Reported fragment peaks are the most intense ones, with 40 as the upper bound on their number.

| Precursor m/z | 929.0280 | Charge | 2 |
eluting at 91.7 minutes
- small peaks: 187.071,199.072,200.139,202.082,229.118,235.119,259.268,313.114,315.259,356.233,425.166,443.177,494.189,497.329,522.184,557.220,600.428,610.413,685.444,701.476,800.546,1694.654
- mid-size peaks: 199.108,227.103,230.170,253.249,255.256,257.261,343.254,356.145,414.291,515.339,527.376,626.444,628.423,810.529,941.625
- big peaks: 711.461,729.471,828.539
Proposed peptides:
- [TMT6plex]-LATLTVIPEESNLDL (secure)
Chemical formula: C80[13C]4H142N17[15N]O28 | Theoretical neutral mass: 1856.0346 Da | Mass error: +3.7 ppm | Intensity explained: 77% | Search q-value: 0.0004 | Protein: Protease Do-like 14 (KIW84_030530, A0A9D4XSM4) | Organism: Pisum sativum | Order taken from the database: P8-L15
Annotated peaks:
| m/z | ion |
|---|---|
| 199.11 | int. PE-CO |
| 202.08 | int. SN |
| 227.10 | int. PE |
| 229.12 | y2-H2O |
| 230.17 | whole tag |
| 315.26 | a1 |
| 343.25 | b1 |
| 356.15 | int. PEE |
| 414.29 | b2 |
| 443.18 | int. PEES |
| 497.33 | b3-H2O |
| 515.34 | b3 |
| 557.22 | int. PEESN |
| 600.43 | a4 |
| 610.41 | b4-H2O |
| 628.42 | b4 |
| 701.48 | a5 |
| 711.46 | b5-H2O |
| 729.47 | b5 |
| 800.55 | a6 |
| 810.53 | b6-H2O |
| 828.54 | b6 |
| 941.63 | b7 |

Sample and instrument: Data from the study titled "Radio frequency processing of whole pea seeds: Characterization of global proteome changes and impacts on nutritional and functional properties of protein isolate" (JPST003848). The sample is from Lathyrus oleraceus subsp. oleraceus. Sample details: material: seed protein isolate. Proteolytic enzyme: trypsin. Spectra were acquired on Q Exactive.